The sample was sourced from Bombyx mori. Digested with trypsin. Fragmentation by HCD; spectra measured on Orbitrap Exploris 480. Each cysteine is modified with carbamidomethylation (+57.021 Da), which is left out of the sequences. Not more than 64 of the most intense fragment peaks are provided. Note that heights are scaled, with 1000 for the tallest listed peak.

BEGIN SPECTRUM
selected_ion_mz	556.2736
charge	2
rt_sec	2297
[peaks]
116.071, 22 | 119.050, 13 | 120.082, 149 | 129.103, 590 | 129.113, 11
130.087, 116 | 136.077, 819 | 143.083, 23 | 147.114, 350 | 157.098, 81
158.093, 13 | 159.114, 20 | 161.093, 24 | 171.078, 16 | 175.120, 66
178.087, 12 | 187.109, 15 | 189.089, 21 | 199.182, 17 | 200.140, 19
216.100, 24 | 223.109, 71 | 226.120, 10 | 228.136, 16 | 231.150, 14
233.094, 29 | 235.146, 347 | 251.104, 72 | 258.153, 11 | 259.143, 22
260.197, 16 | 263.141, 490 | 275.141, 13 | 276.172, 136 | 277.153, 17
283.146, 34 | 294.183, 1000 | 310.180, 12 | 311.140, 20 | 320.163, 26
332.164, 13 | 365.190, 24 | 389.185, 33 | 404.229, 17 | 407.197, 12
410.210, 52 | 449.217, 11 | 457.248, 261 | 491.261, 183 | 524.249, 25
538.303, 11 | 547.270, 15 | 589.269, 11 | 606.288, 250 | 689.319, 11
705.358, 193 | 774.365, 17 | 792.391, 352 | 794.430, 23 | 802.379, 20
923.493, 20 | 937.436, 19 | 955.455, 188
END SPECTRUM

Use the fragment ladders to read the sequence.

The neutral mass of the precursor (m/z 556.2736, 2+) is 1110.533 Da.

Series: y; read from: C-terminus; start: water plus a proton (19.018):
y1 175.120: +156.102 = R
y2 276.172: +101.052 = T
y3 404.229: +128.057 = Q
y4 491.261: +87.032 = S
y5 606.288: +115.027 = D
y6 705.358: +99.070 = V
y7 792.391: +87.033 = S
y8 955.455: +163.064 = Y
Whole peptide (MH+) minus the last y ion: 156.08 = a mass that would fit R, or G + V

For the b series, read from the N-terminus and start from a proton (1.007):
b? 157.098: +156.091 = a mass that would fit R, or G + V
b? 320.163: +163.065 = Y
b? 407.197: +87.034 = S
b? 937.436: +530.239 = an unresolved gap
Step from the last b ion to MH+ less water: 156.09 = R

These singly charged ions give only part of the sequence: [156.091]YSVDSQTR.

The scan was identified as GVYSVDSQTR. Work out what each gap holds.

156.091 Da is GV, whose residues add up to 156.090.
Peptide mass: 1110.531 Da (calculated).

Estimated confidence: high, 99%
Assigned peaks: a2 (129.103) | immonium R (129.113) | immonium Y (136.077) | b2 (157.098) | y1-NH3 (158.093) | internal SV-CO (159.114) | y1 (175.120) | internal SV (187.109) | internal SQ (216.100) | internal YS-CO (223.109) | internal YS-H2O (233.094) | internal VY-CO (235.146) | internal YS (251.104) | y2-NH3 (259.143) | internal VY (263.141) | y2 (276.172) | b3 (320.163) | b4-H2O (389.185) | y3 (404.229) | b4 (407.197) | y4 (491.261) | precursor-H2O²⁺ (547.270) | y5 (606.288) | y6 (705.358) | y7 (792.391) | b9 (937.436) | y8 (955.455)